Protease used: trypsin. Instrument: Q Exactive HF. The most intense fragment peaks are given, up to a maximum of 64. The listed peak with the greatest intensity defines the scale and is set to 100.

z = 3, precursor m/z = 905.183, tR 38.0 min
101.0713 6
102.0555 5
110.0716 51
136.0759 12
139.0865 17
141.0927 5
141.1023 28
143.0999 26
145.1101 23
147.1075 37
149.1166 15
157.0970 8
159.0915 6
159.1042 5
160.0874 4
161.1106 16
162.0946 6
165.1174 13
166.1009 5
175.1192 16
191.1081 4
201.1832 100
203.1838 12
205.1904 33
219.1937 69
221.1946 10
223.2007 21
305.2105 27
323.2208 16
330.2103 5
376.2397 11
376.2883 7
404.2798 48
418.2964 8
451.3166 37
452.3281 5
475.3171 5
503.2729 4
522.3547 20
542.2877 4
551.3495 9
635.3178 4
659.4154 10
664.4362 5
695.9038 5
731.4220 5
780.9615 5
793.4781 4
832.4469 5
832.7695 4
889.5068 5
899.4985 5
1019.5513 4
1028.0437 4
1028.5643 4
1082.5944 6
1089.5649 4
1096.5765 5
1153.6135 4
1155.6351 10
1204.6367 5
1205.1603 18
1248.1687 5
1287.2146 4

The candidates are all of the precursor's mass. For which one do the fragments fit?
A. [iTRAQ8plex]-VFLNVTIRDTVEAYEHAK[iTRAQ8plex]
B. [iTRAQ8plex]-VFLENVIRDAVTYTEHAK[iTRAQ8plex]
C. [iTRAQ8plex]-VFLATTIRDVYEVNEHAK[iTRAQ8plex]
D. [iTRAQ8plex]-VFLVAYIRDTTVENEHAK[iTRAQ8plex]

The peptide is [iTRAQ8plex]-VFLENVIRDAVTYTEHAK[iTRAQ8plex] (B).

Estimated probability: 90%
What each peak is: [(102.0555, "Imm-E"), (110.0716, "Imm-H"), (136.0759, "Imm-Y"), (305.2105, "intact tag"), (330.2103, "y(3)^2+"), (376.2883, "a(1)"), (404.2798, "b(1)"), (451.3166, "y(1)"), (522.3547, "y(2)"), (551.3495, "b(2)"), (659.4154, "y(3)"), (664.4362, "b(3)"), (695.9038, "b(9)^2+"), (731.4220, "b(10)^2+"), (780.9615, "b(11)^2+"), (793.4781, "b(4)"), (889.5068, "y(5)"), (899.4985, "precursor-NH3^3+"), (1019.5513, "b(15)-NH3^2+"), (1028.0437, "b(15)^2+"), (1096.5765, "b(16)^2+"), (1153.6135, "y(7)"), (1155.6351, "y(17)^2+")]